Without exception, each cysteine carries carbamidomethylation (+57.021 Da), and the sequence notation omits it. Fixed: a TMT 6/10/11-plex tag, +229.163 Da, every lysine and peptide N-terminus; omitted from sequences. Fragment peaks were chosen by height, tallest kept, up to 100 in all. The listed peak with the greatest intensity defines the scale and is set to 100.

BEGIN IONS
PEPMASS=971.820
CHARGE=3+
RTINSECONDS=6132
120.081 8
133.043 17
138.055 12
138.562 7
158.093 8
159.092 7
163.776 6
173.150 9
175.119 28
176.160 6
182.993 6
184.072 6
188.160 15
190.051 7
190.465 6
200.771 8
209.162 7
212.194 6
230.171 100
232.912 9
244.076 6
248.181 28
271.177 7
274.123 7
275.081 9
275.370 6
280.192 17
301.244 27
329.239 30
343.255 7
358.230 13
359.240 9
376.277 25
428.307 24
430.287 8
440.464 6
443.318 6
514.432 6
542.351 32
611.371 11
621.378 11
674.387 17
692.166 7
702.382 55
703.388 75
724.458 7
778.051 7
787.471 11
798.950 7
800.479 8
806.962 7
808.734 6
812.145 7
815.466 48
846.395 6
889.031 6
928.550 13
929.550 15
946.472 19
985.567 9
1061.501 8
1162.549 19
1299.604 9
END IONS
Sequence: VVNCLIGCGANINHTDQDGWTALR (prob. 99%)
Modified residues: only the fixed ones
Formula: C120[13C]4H198N37[15N]O39S2
Species: Mus musculus
Measured neutral mass: 2912.438 Da
Ion assignments: C(cam) immonium at 133.043, y1-NH3 at 158.093, W immonium at 159.092, y1 at 175.119, whole tag at 230.171, y2-NH3 at 271.177, internal-CL at 274.123, internal-NC at 275.081, a1 at 301.244, b1 at 329.239, y3 at 359.240, b2 at 428.307, b3 at 542.351, a4 at 674.387, b4 at 702.382, y6 at 703.388, a5 at 787.471, b5 at 815.466, b6 at 928.550, y8 at 946.472, b7 at 985.567, y9 at 1061.501, y10 at 1162.549, y11 at 1299.604

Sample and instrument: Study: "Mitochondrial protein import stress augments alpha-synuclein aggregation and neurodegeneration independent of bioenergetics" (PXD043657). Sample organism: Mus musculus. Digestion of the proteins employed trypsin. Acquisition was done on Orbitrap Fusion Lumos.